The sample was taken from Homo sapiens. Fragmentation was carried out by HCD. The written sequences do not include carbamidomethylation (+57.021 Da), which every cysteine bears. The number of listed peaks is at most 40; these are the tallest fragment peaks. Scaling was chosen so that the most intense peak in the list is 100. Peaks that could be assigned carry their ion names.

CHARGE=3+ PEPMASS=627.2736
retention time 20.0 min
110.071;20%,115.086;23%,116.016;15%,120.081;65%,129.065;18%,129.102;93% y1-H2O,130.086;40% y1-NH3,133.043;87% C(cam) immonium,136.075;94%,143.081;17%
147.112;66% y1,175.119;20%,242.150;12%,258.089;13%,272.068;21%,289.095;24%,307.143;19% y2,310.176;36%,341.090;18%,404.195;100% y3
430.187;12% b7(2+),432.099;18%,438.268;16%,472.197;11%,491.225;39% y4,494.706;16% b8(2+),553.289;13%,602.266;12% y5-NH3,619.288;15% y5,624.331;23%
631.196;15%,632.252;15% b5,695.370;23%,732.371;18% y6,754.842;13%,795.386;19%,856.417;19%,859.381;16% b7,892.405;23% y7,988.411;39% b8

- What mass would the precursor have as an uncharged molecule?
  The neutral mass is 1878.799 Da, from (m/z − 1.00728) × 3.

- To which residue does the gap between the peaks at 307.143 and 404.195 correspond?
  It works out to 97.052, which fits proline (P) (residue mass 97.053).

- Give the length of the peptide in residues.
  Number of residues: 15.

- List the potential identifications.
  ACERDINECLQSPCK (99%)